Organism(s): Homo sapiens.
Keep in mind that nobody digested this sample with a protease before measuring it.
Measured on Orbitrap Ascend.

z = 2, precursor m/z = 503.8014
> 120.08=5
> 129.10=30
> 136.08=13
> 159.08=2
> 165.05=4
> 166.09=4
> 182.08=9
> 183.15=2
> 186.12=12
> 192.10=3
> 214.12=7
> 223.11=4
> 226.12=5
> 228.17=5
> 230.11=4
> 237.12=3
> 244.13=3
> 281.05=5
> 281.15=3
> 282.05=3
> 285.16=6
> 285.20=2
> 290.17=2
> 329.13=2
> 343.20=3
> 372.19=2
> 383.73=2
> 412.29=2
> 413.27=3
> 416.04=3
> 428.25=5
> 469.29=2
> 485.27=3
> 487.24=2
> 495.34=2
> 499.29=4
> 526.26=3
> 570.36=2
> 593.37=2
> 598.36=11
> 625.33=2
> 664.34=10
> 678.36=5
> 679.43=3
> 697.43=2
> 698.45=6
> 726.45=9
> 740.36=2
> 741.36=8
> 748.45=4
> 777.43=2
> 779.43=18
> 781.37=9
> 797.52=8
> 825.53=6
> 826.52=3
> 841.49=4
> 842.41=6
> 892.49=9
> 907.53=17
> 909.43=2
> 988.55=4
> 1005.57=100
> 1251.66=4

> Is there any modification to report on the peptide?
No, nothing to report.

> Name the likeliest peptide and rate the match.
VKDAKIAVY (99%)

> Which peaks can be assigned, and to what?
y1	182.08
y2	281.15
y5	593.37
y7	779.43
y8	907.53
b2	228.17
b3	343.20
b7	726.45
b8^2	413.27
internal-KIAV	412.29
internal-DAKI	428.25
immonium Y	136.08

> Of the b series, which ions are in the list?
b2, b3, b7 and b8.

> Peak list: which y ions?
y1, y2, y5, y7 and y8.

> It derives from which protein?
T-complex protein 1 subunit theta (CCT8, P50990), residues 234 to 242.